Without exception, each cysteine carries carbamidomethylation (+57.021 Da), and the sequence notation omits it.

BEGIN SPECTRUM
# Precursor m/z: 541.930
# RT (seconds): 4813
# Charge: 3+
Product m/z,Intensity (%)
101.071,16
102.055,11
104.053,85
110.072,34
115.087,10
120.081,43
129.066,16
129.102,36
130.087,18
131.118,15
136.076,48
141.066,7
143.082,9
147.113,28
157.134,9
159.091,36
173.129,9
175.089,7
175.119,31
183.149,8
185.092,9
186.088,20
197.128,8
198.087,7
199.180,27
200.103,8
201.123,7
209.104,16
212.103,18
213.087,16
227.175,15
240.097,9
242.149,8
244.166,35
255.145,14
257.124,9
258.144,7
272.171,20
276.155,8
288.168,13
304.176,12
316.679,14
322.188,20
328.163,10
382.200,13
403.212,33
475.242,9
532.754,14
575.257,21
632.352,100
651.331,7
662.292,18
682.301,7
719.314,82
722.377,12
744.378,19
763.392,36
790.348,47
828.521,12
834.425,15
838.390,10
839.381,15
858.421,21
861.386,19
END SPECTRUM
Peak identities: 175.119 = y1 +R; 272.171 = y2 +P; 403.212 = y3 +M; 575.257 = y5 +GD; 662.292 = y6 +S; 719.314 = y7 +G; 790.348 = y8 +A; 861.386 = y9 +A; 209.104 = b2 +HA; 322.188 = b3 +L; 288.168 = b6++ +PVG; 632.352 = b7 +G; 316.679 = b7++; 763.392 = b8 +M; 382.200 = b8++; 834.425 = b9 +A; 255.145 = y2-NH3; 304.176 = b3-H2O; 101.071 = internal AG-CO; 115.087 = internal AA-CO; 129.066 = internal AG; 143.082 = internal AA; 197.128 = internal PV; 200.103 = internal AAG; 104.053 = imm M; 110.072 = imm H
Possible sequences:
1. HALPVGGMAAGSGDMPR	0.99
Molecular formula: C67H110N22O21S2; Matched intensity: 54%; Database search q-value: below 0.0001; Protein: T-complex protein 11-like protein 1 (TCP11L1, Q9NUJ3); Location: 282-298; Organism: Homo sapiens; Residues whose order the peaks leave open: H1-A2, P4-G6, G13-D14

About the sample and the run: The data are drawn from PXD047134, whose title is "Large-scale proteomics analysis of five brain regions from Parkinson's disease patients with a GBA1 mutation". Origin (species): Homo sapiens. Proteins were subjected to digestion with trypsin. Precursors were fragmented using HCD; instrument: Q Exactive HF.